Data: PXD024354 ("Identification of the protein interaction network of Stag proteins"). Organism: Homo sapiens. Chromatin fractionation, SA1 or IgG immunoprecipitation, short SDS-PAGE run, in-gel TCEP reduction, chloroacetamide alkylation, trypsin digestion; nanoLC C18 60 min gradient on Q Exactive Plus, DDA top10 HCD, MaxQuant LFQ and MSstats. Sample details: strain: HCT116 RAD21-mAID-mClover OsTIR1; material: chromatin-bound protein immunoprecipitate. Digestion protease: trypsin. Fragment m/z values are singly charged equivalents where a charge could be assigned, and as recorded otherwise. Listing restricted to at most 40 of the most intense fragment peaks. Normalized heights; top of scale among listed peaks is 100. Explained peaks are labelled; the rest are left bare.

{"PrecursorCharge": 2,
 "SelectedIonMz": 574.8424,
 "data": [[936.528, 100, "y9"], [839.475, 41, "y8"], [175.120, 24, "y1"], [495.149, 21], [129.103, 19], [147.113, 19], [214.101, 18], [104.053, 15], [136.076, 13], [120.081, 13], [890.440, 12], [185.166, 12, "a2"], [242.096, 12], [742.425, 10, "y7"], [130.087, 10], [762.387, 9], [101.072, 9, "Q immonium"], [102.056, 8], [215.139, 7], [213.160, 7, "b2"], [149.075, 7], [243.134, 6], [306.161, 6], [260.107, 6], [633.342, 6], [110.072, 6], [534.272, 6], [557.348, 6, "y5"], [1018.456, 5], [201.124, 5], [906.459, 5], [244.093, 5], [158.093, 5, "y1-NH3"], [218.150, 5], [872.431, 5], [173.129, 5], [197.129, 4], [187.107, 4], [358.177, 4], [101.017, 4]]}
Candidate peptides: {"VLPPGQTAPLR": 0.99}
Calculated mass: 1147.6713 Da | Precursor error: -1.0 ppm | Share of listed intensity explained: 44% | Protein: Activity-dependent neuroprotector homeobox protein 2 (ADNP2, Q6IQ32) | Position in protein: 497-507 | Organism: Homo sapiens | Observed mass: 1147.670 Da | Order not fixed by the main ion series: V1-L2, G5-Q6, T7-L10